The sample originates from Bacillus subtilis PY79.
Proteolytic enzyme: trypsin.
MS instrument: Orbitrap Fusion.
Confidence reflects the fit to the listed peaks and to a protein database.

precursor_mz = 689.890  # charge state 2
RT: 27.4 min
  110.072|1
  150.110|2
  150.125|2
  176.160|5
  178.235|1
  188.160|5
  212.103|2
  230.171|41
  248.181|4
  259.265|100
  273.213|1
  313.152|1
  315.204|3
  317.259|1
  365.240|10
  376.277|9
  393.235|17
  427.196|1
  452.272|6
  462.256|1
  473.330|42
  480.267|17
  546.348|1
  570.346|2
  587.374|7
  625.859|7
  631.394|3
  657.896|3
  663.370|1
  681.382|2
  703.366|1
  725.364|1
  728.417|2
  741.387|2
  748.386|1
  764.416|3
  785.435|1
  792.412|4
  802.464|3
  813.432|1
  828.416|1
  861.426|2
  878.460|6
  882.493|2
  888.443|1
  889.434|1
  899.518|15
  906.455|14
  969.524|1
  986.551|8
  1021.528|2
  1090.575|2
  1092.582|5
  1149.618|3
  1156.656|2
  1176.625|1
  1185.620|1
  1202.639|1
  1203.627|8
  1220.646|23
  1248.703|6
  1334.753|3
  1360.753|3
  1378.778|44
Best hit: (+229.16)-YSPNTNPK(+229.16)
Estimated confidence: very high
Modifications: a TMT 6/10/11-plex tag on the N-terminus and a TMT 6/10/11-plex tag on K8 | Monoisotopic mass: 1377.7658 Da | Share of listed intensity explained: 55% | Cleavages seen: 6 of 7 | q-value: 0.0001 | Source protein: Glutathione peroxidase homolog BsaA (bsaA, P52035) | Protein's organism: Bacillus subtilis | Precursor neutral mass: 1377.765 Da
Matched peaks: 230.17 [tag ion]; 313.15 [int(PNT)]; 365.24 [a1]; 376.28 [y1]; 393.24 [b1]; 427.20 [int(PNTN)]; 452.27 [a2]; 462.26 [b2-H2O]; 473.33 [y2]; 480.27 [b2]; 570.35 [y3-NH3]; 587.37 [y3]; 681.38 [p-NH3++]; 764.42 [a5]; 785.44 [y5-NH3]; 792.41 [b5]; 802.46 [y5]; 878.46 [a6]; 882.49 [y6-NH3]; 888.44 [b6-H2O]; 889.43 [b6-NH3]; 899.52 [y6]; 906.46 [b6]; 969.52 [y7-NH3]; 986.55 [y7]; 1378.78 [p]